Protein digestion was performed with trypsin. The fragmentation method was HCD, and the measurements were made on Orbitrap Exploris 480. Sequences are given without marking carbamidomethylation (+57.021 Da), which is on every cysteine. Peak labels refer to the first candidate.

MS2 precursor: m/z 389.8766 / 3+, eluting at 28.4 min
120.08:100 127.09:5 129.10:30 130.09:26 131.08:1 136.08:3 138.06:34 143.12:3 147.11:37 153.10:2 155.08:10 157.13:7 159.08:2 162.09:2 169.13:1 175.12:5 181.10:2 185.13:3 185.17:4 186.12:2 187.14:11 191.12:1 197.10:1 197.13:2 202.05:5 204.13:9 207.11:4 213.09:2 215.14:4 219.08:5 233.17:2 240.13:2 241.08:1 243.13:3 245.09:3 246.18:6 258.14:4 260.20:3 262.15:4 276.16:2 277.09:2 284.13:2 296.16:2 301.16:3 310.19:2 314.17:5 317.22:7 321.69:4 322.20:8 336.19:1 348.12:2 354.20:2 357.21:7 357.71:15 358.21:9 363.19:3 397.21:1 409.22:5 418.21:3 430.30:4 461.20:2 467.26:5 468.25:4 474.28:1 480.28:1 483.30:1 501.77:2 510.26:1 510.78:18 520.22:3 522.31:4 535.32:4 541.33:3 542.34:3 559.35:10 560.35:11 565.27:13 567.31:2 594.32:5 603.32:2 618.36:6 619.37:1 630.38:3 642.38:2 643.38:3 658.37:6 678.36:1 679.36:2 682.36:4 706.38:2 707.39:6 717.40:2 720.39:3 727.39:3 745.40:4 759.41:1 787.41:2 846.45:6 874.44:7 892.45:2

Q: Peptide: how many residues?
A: 10 residues long.

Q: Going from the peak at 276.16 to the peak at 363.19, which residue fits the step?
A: Observed 87.03, residue mass 87.03, matched to serine (S).

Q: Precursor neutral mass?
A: It is 1166.608 Da, since (m/z − 1.00728) × 3 gives that value.

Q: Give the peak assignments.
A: 147.11 [y1 +K], 276.16 [y2 +E], 363.19 [y3 +S], 510.26 [y4 +F], 720.39 [y6 +PL], 467.26 [y8++ +GR], 510.78 [y9++ +S], 658.37 [b6], 129.10 [y1-H2O], 130.09 [y1-NH3], 258.14 [y2-H2O], 501.77 [y9-H2O++], 207.11 [a2], 301.16 [internal-SGR], 358.21 [internal-PLF], 120.08 [imm(F)]

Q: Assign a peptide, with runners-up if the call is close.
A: FSGRPLFSEK (high, 99%)